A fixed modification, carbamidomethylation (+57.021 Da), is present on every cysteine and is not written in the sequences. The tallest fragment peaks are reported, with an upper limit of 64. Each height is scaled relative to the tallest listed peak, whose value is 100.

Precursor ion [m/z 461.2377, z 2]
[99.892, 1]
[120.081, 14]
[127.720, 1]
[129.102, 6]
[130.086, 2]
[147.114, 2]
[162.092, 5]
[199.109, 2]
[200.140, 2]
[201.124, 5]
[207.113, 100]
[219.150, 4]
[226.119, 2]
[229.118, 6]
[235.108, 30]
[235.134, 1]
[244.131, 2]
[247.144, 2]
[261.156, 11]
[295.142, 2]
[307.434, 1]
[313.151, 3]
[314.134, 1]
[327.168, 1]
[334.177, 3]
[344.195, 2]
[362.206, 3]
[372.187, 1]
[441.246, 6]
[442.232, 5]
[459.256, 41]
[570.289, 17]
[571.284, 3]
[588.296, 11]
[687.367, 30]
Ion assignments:
imm(F) 120.08
y1-H2O 129.10
y1-NH3 130.09
y1 147.11
int PT 199.11
int VE-CO 201.12
a2 207.11
int FV-CO 219.15
int VE 229.12
b2 235.11
y2-NH3 244.13
int FV 247.14
y2 261.16
int PTN-H2O 295.14
int PTN 313.15
b3 334.18
y3-H2O 344.20
y3 362.21
y4-H2O 441.25
y4-NH3 442.23
y4 459.26
y5-H2O 570.29
y5 588.30
y6 687.37
Candidate: SFVEPTNK, probability 99%
Modifications: none
Formula: C41H64N10O14
Error: +0.5 ppm
Explained intensity: 94%
Cleavages seen: 6 of 7
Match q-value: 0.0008
Precursor neutral mass: 920.461 Da
Residues the ladder does not order: S1-F2

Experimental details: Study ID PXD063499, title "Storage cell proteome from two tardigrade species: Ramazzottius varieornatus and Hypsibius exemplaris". Organisms in this study: Ramazzottius varieornatus and Hypsibius exemplaris. The protease used was trypsin. Spectra were acquired by HCD fragmentation; the instrument was Orbitrap Exploris 480.